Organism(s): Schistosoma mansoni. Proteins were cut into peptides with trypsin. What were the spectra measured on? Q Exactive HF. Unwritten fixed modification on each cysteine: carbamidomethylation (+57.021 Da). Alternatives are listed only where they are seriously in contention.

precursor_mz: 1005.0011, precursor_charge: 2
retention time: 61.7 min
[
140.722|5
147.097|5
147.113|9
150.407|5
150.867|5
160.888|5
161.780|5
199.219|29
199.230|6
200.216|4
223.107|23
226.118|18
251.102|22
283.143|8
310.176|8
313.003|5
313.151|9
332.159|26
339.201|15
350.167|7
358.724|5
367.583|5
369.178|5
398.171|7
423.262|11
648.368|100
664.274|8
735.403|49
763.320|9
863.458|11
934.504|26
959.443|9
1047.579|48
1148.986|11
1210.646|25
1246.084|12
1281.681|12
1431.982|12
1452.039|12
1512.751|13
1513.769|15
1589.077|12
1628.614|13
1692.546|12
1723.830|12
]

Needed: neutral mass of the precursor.
2007.988 Da; that is (m/z − 1.00728) times 2.

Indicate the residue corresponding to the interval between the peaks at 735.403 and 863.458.
The spacing of 128.055 matches glutamine (Q), whose residue mass is 128.059.

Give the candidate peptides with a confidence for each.
VSYFSGSAYLAQSPQLYK
Estimated confidence: 99%
Competing matches: none

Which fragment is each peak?
y1 147.113, internal-SY-CO 223.107, internal-PQ 226.118, internal-SY 251.102, y2 310.176, internal-QSP 313.151, b3-H2O 332.159, internal-PQL 339.201, b3 350.167, internal-SYF 398.171, y3 423.262, y5 648.368, y6 735.403, y7 863.458, y8 934.504, y9 1047.579, y10 1210.646, y11 1281.681, y14 1512.751

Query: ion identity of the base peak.
Ion y5 is the peak at m/z 648.368: the last 5 residues (PQLYK), charge 1+.

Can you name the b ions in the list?
b3.